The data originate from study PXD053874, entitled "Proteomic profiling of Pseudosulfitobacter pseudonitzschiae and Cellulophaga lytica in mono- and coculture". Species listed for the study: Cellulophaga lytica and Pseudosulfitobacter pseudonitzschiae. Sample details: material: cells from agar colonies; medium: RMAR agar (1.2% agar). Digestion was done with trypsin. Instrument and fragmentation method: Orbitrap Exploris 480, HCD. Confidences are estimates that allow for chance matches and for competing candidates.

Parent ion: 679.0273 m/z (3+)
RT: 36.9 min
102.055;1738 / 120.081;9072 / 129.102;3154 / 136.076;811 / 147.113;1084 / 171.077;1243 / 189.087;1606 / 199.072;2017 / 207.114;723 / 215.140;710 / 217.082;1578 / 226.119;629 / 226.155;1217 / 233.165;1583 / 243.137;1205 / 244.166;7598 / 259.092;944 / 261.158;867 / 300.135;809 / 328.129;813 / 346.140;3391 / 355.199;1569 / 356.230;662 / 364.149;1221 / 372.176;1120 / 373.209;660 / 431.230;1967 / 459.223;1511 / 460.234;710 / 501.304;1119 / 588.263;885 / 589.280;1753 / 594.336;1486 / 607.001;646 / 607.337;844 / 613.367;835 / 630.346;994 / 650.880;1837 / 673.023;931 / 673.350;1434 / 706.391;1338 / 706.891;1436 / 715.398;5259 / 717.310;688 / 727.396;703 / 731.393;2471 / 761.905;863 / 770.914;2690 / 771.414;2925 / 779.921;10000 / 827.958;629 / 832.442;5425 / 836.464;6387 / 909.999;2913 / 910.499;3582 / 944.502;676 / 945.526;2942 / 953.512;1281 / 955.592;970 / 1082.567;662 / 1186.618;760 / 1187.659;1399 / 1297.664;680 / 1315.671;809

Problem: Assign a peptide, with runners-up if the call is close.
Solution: ESFLEELNKITTEKEPK (99%)

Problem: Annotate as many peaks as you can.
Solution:
102.055	a1
120.081	imm. F
129.102	y1-H2O
147.113	y1
189.087	a2
199.072	b2-H2O
215.140	internal IT
217.082	b2
226.155	y2-H2O
233.165	internal FL-CO
244.166	y2
259.092	internal EE
261.158	internal FL
346.140	b3-H2O
355.199	y3-H2O
356.230	internal LNK
364.149	b3
372.176	internal LEE
373.209	y3
459.223	b4-H2O
501.304	y4
588.263	b5-H2O
594.336	y10++
607.001	y15+++
607.337	y15+++ M+1
630.346	y5
650.880	y11++
673.023	precursor-H2O+++
673.350	precursor-NH3+++
706.391	y12-H2O++
706.891	y12-NH3++
715.398	y12++
717.310	b6-H2O
731.393	y6
770.914	y13-H2O++
771.414	y13-NH3++
779.921	y13++
832.442	y7
836.464	y14++
909.999	y15++
910.499	y15++ M+1
944.502	y16-H2O++
945.526	y8
953.512	y16++
1187.659	y10